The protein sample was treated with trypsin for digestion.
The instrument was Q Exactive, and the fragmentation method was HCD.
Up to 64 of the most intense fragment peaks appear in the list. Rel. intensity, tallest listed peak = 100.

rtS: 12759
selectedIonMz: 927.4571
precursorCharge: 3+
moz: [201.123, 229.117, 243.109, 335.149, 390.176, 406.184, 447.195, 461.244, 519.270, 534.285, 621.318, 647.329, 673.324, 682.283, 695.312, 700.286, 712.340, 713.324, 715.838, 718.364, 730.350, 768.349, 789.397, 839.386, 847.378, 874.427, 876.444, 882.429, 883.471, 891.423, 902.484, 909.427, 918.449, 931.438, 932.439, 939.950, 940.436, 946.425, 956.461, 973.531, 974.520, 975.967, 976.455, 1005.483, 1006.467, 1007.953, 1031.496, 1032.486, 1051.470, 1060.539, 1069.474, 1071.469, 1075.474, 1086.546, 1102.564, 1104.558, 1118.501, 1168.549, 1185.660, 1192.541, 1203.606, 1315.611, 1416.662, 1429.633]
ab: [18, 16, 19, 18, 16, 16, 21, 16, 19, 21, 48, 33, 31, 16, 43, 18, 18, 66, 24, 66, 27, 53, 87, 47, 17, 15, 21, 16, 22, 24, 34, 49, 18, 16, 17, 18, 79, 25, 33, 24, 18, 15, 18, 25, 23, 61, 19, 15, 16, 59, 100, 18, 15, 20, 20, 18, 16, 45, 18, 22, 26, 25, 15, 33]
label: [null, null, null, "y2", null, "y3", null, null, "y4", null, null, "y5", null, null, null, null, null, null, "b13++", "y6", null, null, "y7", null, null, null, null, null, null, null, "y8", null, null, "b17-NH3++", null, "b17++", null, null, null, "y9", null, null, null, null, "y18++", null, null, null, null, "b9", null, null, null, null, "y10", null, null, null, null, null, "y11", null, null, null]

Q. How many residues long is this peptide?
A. Residue count: 25.

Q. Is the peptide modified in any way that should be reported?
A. Yes. Mods: carbamidomethylation on C24.

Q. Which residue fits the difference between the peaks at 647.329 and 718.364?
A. Gap of 71.035 observed, consistent with residue mass 71.037 for alanine (A).

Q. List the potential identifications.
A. {"SVITRPDYQPSDAFTEALAAQLAC[+57.0215]R": "98%"}

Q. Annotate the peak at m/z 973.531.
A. The peak at m/z 973.531 comes from y9, that is, the last 9 residues (ALAAQLACR), charge 1+.

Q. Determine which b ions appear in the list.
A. b9, b13 and b17.